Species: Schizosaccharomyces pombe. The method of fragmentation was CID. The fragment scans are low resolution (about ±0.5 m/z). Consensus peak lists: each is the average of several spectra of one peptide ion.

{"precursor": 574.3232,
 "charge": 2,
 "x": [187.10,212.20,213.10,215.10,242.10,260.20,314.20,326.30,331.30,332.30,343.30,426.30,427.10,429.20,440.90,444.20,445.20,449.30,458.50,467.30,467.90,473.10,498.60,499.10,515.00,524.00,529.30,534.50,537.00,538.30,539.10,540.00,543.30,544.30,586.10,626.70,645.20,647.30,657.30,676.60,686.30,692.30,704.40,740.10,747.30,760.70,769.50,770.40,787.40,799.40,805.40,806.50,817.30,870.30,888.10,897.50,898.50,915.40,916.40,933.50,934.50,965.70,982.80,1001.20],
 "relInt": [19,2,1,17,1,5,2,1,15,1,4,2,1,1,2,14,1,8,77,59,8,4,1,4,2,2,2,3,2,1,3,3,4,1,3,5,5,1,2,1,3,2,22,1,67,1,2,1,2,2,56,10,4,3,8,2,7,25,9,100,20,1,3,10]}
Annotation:
* 260.20 = y2+ +LK
* 331.30 = y3+ +A
* 704.40 = y6+ +MEI
* 805.40 = y7+ +T
* 933.50 = y8+ +Q
* 467.30 = y8++
* 215.10 = b2+ +TL
* 343.30 = b3+ +Q
* 817.30 = b7+
* 1001.20 = b9+ +AL
* 787.40 = y7-H2O+
* 915.40 = y8-H2O+
* 458.50 = y8-H2O++
* 799.40 = b7-H2O+
* 870.30 = b8-H2O+
* 187.10 = a2+
* 444.20 = b4+ or y4+
* 806.50 = y7+ isotope
* 916.40 = y8-H2O+ isotope
* 934.50 = y8+ isotope
Match: TLQTMEIALK
Probability: 0.99
Matched intensity: 73%; Protein match: Probable phosphatase SPAC5H10.03 (SPAC5H10.03, Q09676); Residues: 67-76; Order not fixed by the main ion series: T1-L2, M5-I7